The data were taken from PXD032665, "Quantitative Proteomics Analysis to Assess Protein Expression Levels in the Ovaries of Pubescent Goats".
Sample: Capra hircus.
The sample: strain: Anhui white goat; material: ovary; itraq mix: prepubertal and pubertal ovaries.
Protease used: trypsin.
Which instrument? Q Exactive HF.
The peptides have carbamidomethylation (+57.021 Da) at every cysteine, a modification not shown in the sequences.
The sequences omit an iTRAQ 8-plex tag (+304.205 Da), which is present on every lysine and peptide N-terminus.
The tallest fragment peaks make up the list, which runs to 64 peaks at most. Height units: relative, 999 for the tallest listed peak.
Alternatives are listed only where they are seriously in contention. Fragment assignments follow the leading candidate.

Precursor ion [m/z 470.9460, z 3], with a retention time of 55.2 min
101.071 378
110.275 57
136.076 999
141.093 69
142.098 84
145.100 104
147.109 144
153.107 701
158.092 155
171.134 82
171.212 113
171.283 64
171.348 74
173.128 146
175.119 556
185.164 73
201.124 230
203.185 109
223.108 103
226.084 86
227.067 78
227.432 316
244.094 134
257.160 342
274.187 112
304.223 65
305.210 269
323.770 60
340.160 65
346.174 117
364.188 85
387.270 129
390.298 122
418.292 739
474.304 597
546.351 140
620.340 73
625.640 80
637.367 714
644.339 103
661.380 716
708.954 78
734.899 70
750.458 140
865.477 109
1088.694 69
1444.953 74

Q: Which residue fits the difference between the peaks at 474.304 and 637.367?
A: The match is tyrosine (Y): gap 163.063, residue mass 163.063.

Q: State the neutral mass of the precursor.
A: The m/z less the proton mass (1.00728), all multiplied by 3, is 1409.816 Da.

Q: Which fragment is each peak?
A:
175.119  y1
274.187  y2
387.270  y3
474.304  y4
637.367  y5
750.458  y6
865.477  y7
418.292  b1
546.351  b2
661.380  b3
158.092  y1-NH3
257.160  y2-NH3
620.340  y5-NH3
390.298  a1
173.128  int(SI-CO)
201.124  int(SI)
244.094  int(QD)
346.174  int(LYS-H2O)
364.188  int(LYS)
101.071  immonium Q
136.076  immonium Y
305.210  whole tag

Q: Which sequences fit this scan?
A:
- LQDLYSIVR, 0.99

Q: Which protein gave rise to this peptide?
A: Collagen alpha-1(XVIII) chain (A0A8C2NWS3), residues 1443 to 1451 (other genes whose proteins hold it: 10).

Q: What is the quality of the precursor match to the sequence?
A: The calculated value is m/z 470.9468, and the resulting error is -1.7 ppm.